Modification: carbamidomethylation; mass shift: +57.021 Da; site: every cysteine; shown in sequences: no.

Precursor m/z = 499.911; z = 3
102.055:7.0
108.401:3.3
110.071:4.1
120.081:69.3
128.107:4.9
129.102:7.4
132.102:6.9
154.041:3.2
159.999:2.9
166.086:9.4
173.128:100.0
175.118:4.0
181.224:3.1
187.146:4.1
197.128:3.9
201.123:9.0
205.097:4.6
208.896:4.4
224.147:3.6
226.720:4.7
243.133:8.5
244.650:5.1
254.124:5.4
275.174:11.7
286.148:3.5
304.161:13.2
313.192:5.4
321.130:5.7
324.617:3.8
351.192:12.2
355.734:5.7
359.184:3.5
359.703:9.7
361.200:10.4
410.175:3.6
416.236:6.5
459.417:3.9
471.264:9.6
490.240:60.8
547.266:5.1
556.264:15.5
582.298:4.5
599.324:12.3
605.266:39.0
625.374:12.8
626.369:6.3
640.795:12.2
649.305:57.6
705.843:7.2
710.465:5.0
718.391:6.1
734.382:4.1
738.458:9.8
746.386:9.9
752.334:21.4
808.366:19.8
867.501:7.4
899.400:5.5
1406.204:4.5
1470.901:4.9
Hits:
* SLNRQFFDERW | 99%
Share of listed intensity explained: 62%; Backbone bonds with an ion: 9 of 10; From protein: Cytoplasmic dynein 1 intermediate chain 2 (DYNC1I2, Q13409); Location: 266-276; Measured neutral mass: 1496.711 Da; Order taken from the database: N3-R4
Explained peaks: 205.097 -> y1, 361.200 -> y2, 490.240 -> y3, 605.266 -> y4, 752.334 -> y5, 899.400 -> y6, 649.305 -> y9++, 705.843 -> y10++, 201.123 -> b2, 471.264 -> b4, 599.324 -> b5, 746.386 -> b6, 640.795 -> y9-NH3++, 582.298 -> b5-NH3, 173.128 -> a2, 286.148 -> int. ER, 102.055 -> imm E, 120.081 -> imm F

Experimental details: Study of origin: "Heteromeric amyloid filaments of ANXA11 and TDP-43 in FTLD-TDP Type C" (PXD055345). Sample origin: Homo sapiens. Recorded for this sample: material: prefrontal cortex, sarkosyl-insoluble filament extract; clinical group: FTLD-TDP type C; extract: sarkosyl-insoluble, chymotrypsin digest; fraction: 5. enzyme=chymotrypsin. Instrument: Q Exactive Plus (fragmentation by HCD).